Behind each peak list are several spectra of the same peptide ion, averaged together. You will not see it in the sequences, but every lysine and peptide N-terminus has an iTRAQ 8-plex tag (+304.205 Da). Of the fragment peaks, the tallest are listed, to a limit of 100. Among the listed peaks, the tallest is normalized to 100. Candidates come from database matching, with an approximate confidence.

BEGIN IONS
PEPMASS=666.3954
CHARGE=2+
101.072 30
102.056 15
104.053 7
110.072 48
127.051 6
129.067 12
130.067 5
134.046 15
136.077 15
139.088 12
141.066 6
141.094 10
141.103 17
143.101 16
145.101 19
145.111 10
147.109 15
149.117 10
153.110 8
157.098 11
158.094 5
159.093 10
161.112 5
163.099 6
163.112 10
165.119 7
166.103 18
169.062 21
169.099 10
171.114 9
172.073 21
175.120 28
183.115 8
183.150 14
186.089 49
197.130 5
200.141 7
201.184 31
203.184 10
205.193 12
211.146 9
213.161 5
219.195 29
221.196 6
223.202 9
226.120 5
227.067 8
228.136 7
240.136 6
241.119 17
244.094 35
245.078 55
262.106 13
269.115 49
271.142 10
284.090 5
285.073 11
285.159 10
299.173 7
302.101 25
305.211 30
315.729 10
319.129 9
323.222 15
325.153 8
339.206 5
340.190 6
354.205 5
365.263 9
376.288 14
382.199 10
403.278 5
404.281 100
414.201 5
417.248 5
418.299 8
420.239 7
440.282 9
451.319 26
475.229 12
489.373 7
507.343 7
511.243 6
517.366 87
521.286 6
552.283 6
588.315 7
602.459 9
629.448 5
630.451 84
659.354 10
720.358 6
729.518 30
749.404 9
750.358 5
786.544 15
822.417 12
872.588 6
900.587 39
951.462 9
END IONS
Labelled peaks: 101.072 Imm-Q; 134.046 y1; 244.094 y2-H2O; 245.078 y2-NH3; 262.106 y2; 271.142 VGN internal; 285.159 GNL internal; 299.173 LGQ internal; 302.101 y3-NH3; 305.211 tag ion; 319.129 y3; 376.288 a1; 404.281 b1; 414.201 y4-H2O; 489.373 a2; 517.366 b2; 602.459 a3; 630.451 b3; 729.518 b4; 786.544 b5; 872.588 a6; 900.587 b6
Likeliest peptide: VILVGNLGQD, firm
Molecular formula: C52[13C]7H102N15[15N]O18
Monoisotopic mass: 1330.7763 Da
Explained intensity: 41%
Backbone bonds with an ion: 9 of 9
Protein match: Single-stranded DNA-binding protein (ssb, P0AGE0)

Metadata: The material is from Escherichia coli. Fragmentation by HCD.